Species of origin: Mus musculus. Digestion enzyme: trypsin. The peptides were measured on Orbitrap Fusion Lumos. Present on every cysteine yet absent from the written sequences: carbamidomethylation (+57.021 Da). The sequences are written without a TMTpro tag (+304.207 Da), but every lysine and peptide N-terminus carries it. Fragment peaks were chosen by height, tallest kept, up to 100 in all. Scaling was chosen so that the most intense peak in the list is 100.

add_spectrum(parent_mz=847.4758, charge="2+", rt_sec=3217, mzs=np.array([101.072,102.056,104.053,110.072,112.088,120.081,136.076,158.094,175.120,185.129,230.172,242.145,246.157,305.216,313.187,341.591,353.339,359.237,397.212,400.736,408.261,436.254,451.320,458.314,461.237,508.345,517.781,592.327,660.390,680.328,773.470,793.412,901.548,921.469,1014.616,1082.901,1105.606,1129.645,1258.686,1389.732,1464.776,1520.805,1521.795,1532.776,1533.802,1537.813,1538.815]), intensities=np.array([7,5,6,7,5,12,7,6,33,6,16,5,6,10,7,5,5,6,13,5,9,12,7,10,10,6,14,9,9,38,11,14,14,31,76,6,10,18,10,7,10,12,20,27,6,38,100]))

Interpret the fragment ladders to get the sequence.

Precursor neutral mass is 1692.937 Da (m/z 847.4758, charge state 2+).

Start at 19.018 (water plus a proton) and follow the y series from the C-terminus:
y1 175.120: +156.102 = R
y2 246.157: +71.037 = A
y3 359.237: +113.080 = L/I
y4 458.314: +99.077 = V
y6 660.390: +202.076 = a gap (could be A + M, or D + S, or T + T, in either order)
y7 773.470: +113.080 = L/I
y9 1014.616: +241.146 = a gap (could be L/I + Q, in either order)
y10 1129.645: +115.029 = D
y11 1258.686: +129.041 = E
Last y ion to whole peptide (MH+): 435.26 = M with the terminal +304.21

b ions in order from the N-terminus, measured from a proton (1.007):
b1 436.254: +435.247 = M with the terminal +304.21
b3 680.328: +244.074 = a gap (could be D + E, or M(+15.99) + P, in either order)
b4 793.412: +113.084 = L/I
b5 921.469: +128.057 = Q

Partial sequence: MEDLQL<202.076>VLAR. Read L as L or I.

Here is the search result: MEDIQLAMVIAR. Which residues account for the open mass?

Gap 202.076 -> AM (202.078)
Calculated mass 1692.923 Da; observed 1692.937 Da.

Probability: 0.99
Assignments: 101.072 [immonium Q], 102.056 [immonium E], 104.053 [immonium M], 112.088 [immonium R-NH3], 158.094 [y1-NH3], 175.120 [y1], 185.129 [int(LA)], 246.157 [y2], 305.216 [cleaved tag], 313.187 [int(QLA)], 359.237 [y3], 408.261 [a1], 436.254 [b1], 458.314 [y4], 660.390 [y6], 680.328 [b3], 773.470 [y7], 793.412 [b4], 921.469 [b5], 1014.616 [y9], 1129.645 [y10], 1258.686 [y11]